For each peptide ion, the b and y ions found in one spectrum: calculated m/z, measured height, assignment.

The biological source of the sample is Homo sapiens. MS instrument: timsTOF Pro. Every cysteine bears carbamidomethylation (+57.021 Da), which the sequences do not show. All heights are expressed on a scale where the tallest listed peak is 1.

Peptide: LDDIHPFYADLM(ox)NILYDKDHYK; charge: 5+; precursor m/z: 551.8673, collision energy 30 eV
Masse 310.176 Int. 0.489 = y2+
Masse 344.145 Int. 0.474 = b3+
Masse 345.682 Int. 0.752 = y5++
Masse 403.196 Int. 0.323 = y6++
Masse 447.235 Int. 0.436 = y3+
Masse 484.727 Int. 0.534 = y7++
Masse 501.240 Int. 0.549 = b8++
Masse 541.269 Int. 0.368 = y8++
Masse 562.262 Int. 0.444 = y4+
Masse 594.272 Int. 0.797 = b10++
Masse 594.288 Int. 0.857 = b5+
Masse 597.811 Int. 0.338 = y9++
Masse 654.833 Int. 0.526 = y10++
Masse 690.357 Int. 1.000 = y5+
Masse 691.341 Int. 0.481 = b6+
Masse 728.350 Int. 0.361 = y11++
Masse 805.384 Int. 0.414 = y6+
Masse 838.409 Int. 0.391 = b7+
Masse 959.456 Int. 0.346 = y15++
Masse 968.447 Int. 0.271 = y7+
Masse 1001.473 Int. 0.105 = b8+
Masse 1072.510 Int. 0.308 = b9+
Masse 1081.517 Int. 0.316 = y17++
Masse 1081.531 Int. 0.368 = y8+
Masse 1187.537 Int. 0.241 = b10+

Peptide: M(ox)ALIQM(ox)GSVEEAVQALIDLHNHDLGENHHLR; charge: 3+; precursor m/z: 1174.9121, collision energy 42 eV
Masse 332.164 Int. 1.000 = b3+
Masse 445.248 Int. 0.681 = b4+
Masse 614.302 Int. 0.734 = y10++
Masse 671.324 Int. 0.830 = y11++
Masse 720.342 Int. 0.489 = b6+
Masse 777.363 Int. 0.372 = b7+
Masse 796.395 Int. 0.564 = y13++
Masse 853.909 Int. 0.638 = y14++
Masse 963.464 Int. 0.298 = b9+
Masse 975.512 Int. 0.138 = y8+
Masse 1002.512 Int. 0.968 = y17++
Masse 1092.506 Int. 0.468 = b10+
Masse 1216.115 Int. 0.681 = y21++
Masse 1217.099 Int. 0.511 = b22++
Masse 1330.170 Int. 0.521 = y23++
Masse 1331.154 Int. 0.691 = b24++
Masse 1402.197 Int. 0.426 = y25++
Masse 1475.715 Int. 0.458 = y26++
Masse 1539.744 Int. 0.287 = y27++

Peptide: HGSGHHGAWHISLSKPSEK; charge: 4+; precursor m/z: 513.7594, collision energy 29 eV
Masse 276.155 Int. 0.214 = y2+
Masse 282.120 Int. 0.286 = b3+
Masse 335.644 Int. 0.055 = b7++
Masse 339.141 Int. 0.400 = b4+
Masse 363.187 Int. 0.373 = y3+
Masse 371.162 Int. 0.259 = b8++
Masse 438.245 Int. 0.291 = y8++
Masse 460.240 Int. 1.000 = y4+
Masse 464.202 Int. 0.336 = b9++
Masse 476.200 Int. 0.286 = b5+
Masse 532.732 Int. 0.236 = b10++
Masse 563.317 Int. 0.332 = y10++
Masse 588.335 Int. 0.336 = y5+
Masse 589.274 Int. 0.277 = b11++
Masse 613.259 Int. 0.214 = b6+
Masse 632.790 Int. 0.214 = b12++
Masse 670.280 Int. 0.114 = b7+
Masse 675.367 Int. 0.264 = y6+
Masse 741.318 Int. 0.177 = b8+
Masse 788.451 Int. 0.259 = y7+
Masse 857.445 Int. 0.045 = y15++
Masse 875.483 Int. 0.418 = y8+
Masse 927.397 Int. 0.205 = b9+
Masse 988.567 Int. 0.191 = y9+
Masse 1064.456 Int. 0.050 = b10+
Masse 1264.572 Int. 0.095 = b12+

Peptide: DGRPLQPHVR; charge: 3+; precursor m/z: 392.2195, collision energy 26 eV
Masse 274.187 Int. 0.321 = y2+
Masse 329.157 Int. 1.000 = b3+
Masse 411.246 Int. 0.547 = y3+
Masse 426.210 Int. 0.177 = b4+
Masse 451.236 Int. 0.083 = b8++
Masse 508.299 Int. 0.497 = y4+
Masse 539.294 Int. 0.343 = b5+
Masse 636.358 Int. 0.437 = y5+
Masse 667.352 Int. 0.265 = b6+
Masse 749.442 Int. 0.243 = y6+
Masse 846.494 Int. 0.160 = y7+

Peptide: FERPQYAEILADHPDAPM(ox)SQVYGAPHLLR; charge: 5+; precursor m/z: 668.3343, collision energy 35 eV
Masse 269.677 Int. 0.201 = y4++
Masse 288.203 Int. 0.122 = y2+
Masse 318.203 Int. 0.318 = y5++
Masse 329.669 Int. 0.265 = b5++
Masse 353.722 Int. 0.196 = y6++
Masse 382.232 Int. 0.229 = y7++
Masse 401.287 Int. 0.158 = y3+
Masse 411.201 Int. 0.344 = b6++
Masse 433.219 Int. 0.232 = b3+
Masse 446.719 Int. 0.216 = b7++
Masse 463.764 Int. 0.277 = y8++
Masse 511.241 Int. 0.204 = b8++
Masse 513.298 Int. 0.125 = y9++
Masse 530.272 Int. 0.127 = b4+
Masse 538.346 Int. 0.176 = y4+
Masse 567.783 Int. 0.168 = b9++
Masse 620.844 Int. 0.158 = y11++
Masse 624.325 Int. 0.239 = b10++
Masse 635.399 Int. 1.000 = y5+
Masse 658.331 Int. 0.519 = b5+
Masse 694.361 Int. 0.137 = y12++
Masse 706.436 Int. 0.349 = y6+
Masse 717.357 Int. 0.137 = b12++
Masse 742.888 Int. 0.178 = y13++
Masse 763.457 Int. 0.639 = y7+
Masse 821.394 Int. 0.392 = b6+
Masse 834.412 Int. 0.074 = b14++
Masse 891.926 Int. 0.150 = b15++
Masse 892.431 Int. 0.127 = b7+
Masse 926.521 Int. 0.440 = y8+
Masse 927.444 Int. 0.305 = b16++
Masse 1010.489 Int. 0.079 = y18++
Masse 1021.474 Int. 0.372 = b8+
Masse 1025.589 Int. 0.132 = y9+
Masse 1046.007 Int. 0.158 = y19++
Masse 1049.489 Int. 0.064 = b18++
Masse 1134.558 Int. 0.142 = b9+
Masse 1153.648 Int. 0.074 = y10+
Masse 1157.034 Int. 0.089 = b20++
Masse 1206.568 Int. 0.109 = b21++
Masse 1240.680 Int. 0.150 = y11+
Masse 1433.706 Int. 0.115 = b12+

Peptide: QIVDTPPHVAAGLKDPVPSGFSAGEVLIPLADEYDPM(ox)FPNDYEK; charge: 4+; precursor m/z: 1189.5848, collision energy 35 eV
Masse 276.155 Int. 0.416 = y2+
Masse 439.219 Int. 0.883 = y3+
Masse 578.753 Int. 0.649 = y9++
Masse 765.341 Int. 1.000 = y6+
Masse 869.978 Int. 0.948 = b17++
Masse 912.410 Int. 0.169 = y7+
Masse 980.419 Int. 0.974 = y16++
Masse 1059.445 Int. 0.545 = y8+
Masse 1093.504 Int. 0.286 = y18++
Masse 1156.498 Int. 0.351 = y9+
Masse 1271.525 Int. 0.740 = y10+
Masse 1342.208 Int. 0.143 = b27++
Masse 1398.750 Int. 0.286 = b28++

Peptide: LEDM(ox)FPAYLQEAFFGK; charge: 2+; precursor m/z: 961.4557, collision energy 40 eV
Masse 358.161 Int. 0.440 = b3+
Masse 505.196 Int. 0.485 = b4+
Masse 652.265 Int. 0.224 = b5+
Masse 749.317 Int. 0.254 = b6+
Masse 826.409 Int. 1.000 = y7+
Masse 939.493 Int. 0.090 = y8+
Masse 1173.594 Int. 0.187 = y10+
Masse 1270.647 Int. 0.194 = y11+

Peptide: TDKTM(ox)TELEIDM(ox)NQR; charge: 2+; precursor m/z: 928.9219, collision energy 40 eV
Masse 345.177 Int. 0.474 = b3+
Masse 446.225 Int. 0.719 = b4+
Masse 564.256 Int. 1.000 = y4+
Masse 593.260 Int. 0.842 = b5+
Masse 679.283 Int. 0.368 = y5+
Masse 694.308 Int. 0.597 = b6+
Masse 792.367 Int. 0.562 = y6+
Masse 921.409 Int. 0.438 = y7+
Masse 1034.494 Int. 0.421 = y8+
Masse 1065.477 Int. 0.386 = b9+

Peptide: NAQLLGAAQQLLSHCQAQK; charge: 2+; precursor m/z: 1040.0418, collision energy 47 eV
Masse 314.146 Int. 1.000 = b3+
Masse 346.208 Int. 0.505 = y3+
Masse 427.230 Int. 0.682 = b4+
Masse 474.267 Int. 0.234 = y4+
Masse 540.314 Int. 0.495 = b5+
Masse 597.336 Int. 0.542 = b6+
Masse 634.298 Int. 0.514 = y5+
Masse 668.373 Int. 0.477 = b7+
Masse 739.410 Int. 0.533 = b8+
Masse 771.357 Int. 0.308 = y6+
Masse 858.389 Int. 0.907 = y7+
Masse 867.468 Int. 0.365 = b9+
Masse 971.473 Int. 0.093 = y8+
Masse 995.527 Int. 0.411 = b10+
Masse 1084.557 Int. 0.103 = y9+
Masse 1108.611 Int. 0.533 = b11+
Masse 1212.615 Int. 0.495 = y10+
Masse 1308.727 Int. 0.196 = b13+
Masse 1340.674 Int. 0.290 = y11+
Masse 1411.711 Int. 0.402 = y12+
Masse 1539.770 Int. 0.243 = y14+

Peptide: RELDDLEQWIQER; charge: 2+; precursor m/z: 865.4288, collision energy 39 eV
Masse 399.235 Int. 0.924 = b3+
Masse 432.220 Int. 0.456 = y3+
Masse 514.262 Int. 1.000 = b4+
Masse 545.304 Int. 0.165 = y4+
Masse 629.289 Int. 0.570 = b5+
Masse 859.442 Int. 0.165 = y6+
Masse 871.416 Int. 0.583 = b7+
Masse 999.474 Int. 0.696 = b8+
Masse 1101.569 Int. 0.253 = y8+
Masse 1185.553 Int. 0.304 = b9+
Masse 1216.596 Int. 0.544 = y9+

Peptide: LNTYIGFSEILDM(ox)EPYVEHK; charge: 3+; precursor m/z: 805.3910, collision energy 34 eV
Masse 228.134 Int. 0.583 = b2+
Masse 284.172 Int. 0.192 = y2+
Masse 329.182 Int. 0.904 = b3+
Masse 413.214 Int. 0.295 = y3+
Masse 492.245 Int. 0.378 = b4+
Masse 512.283 Int. 0.340 = y4+
Masse 582.255 Int. 0.506 = y9++
Masse 605.329 Int. 0.263 = b5+
Masse 638.798 Int. 0.269 = y10++
Masse 662.351 Int. 0.269 = b6+
Masse 675.346 Int. 0.314 = y5+
Masse 695.340 Int. 0.436 = y11++
Masse 759.861 Int. 0.385 = y12++
Masse 772.399 Int. 1.000 = y6+
Masse 803.377 Int. 0.513 = y13++
Masse 809.419 Int. 0.276 = b7+
Masse 876.911 Int. 0.417 = y14++
Masse 896.451 Int. 0.327 = b8+
Masse 901.441 Int. 0.532 = y7+
Masse 905.422 Int. 0.513 = y15++
Masse 961.964 Int. 0.711 = y16++
Masse 1025.494 Int. 0.147 = b9+
Masse 1043.495 Int. 0.410 = y17++
Masse 1048.477 Int. 0.282 = y8+
Masse 1094.019 Int. 0.455 = y18++
Masse 1138.578 Int. 0.135 = b10+
Masse 1151.041 Int. 0.468 = y19++
Masse 1163.504 Int. 0.301 = y9+
Masse 1251.662 Int. 0.070 = b11+
Masse 1276.588 Int. 0.244 = y10+

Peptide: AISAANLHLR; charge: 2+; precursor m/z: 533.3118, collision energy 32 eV
Masse 272.160 Int. 0.119 = b3+
Masse 288.203 Int. 0.120 = y2+
Masse 414.235 Int. 0.043 = b5+
Masse 425.262 Int. 0.108 = y3+
Masse 528.278 Int. 0.117 = b6+
Masse 538.346 Int. 0.385 = y4+
Masse 641.362 Int. 0.039 = b7+
Masse 652.389 Int. 0.449 = y5+
Masse 723.426 Int. 0.430 = y6+
Masse 778.421 Int. 0.067 = b8+
Masse 794.463 Int. 0.265 = y7+
Masse 881.495 Int. 1.000 = y8+
Masse 994.579 Int. 0.124 = y9+

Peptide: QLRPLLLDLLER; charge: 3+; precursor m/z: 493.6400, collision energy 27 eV
Masse 304.162 Int. 0.124 = y2+
Masse 304.698 Int. 0.091 = b5++
Masse 361.240 Int. 0.097 = b6++
Masse 398.251 Int. 0.137 = b3+
Masse 417.246 Int. 0.543 = y3+
Masse 530.330 Int. 0.539 = y4+
Masse 608.388 Int. 0.414 = b5+
Masse 619.385 Int. 0.106 = y10++
Masse 645.357 Int. 1.000 = y5+
Masse 675.927 Int. 0.087 = y11++
Masse 721.472 Int. 0.217 = b6+
Masse 758.441 Int. 0.177 = y6+
Masse 834.556 Int. 0.071 = b7+
Masse 871.525 Int. 0.046 = y7+
Masse 949.583 Int. 0.184 = b8+
Masse 1081.662 Int. 0.038 = y9+